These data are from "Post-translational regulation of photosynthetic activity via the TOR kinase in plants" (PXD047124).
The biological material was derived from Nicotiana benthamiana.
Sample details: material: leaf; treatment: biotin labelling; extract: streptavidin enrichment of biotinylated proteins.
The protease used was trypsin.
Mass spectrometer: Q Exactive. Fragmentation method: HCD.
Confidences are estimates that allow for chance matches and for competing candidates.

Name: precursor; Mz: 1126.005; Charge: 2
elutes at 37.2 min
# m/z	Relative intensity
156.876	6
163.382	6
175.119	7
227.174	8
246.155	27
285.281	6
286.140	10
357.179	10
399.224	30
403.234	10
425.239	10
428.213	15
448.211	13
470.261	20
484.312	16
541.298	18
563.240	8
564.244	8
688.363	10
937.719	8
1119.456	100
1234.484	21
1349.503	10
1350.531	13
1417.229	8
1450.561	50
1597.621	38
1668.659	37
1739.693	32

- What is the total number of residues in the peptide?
  Its length is 21 residues.

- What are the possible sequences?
  - LLGDIAAFTDDPSEQDDSDAR	high, 99%

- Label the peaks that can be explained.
  y10 1119.46, y13 1450.56, y14 1597.62, y15 1668.66, y16 1739.69, b4 399.22, y2 246.16, y11 1234.48, y4 448.21, internal-LGD 286.14, internal-IAAF 403.23, y12 1349.50, b2 227.17, y5 563.24, y1 175.12

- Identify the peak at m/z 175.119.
  The signal at m/z 175.119 corresponds to y1, namely the last residue (R), charge 1+.

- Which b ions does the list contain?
  b2 and b4.

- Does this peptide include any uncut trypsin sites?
  No, none.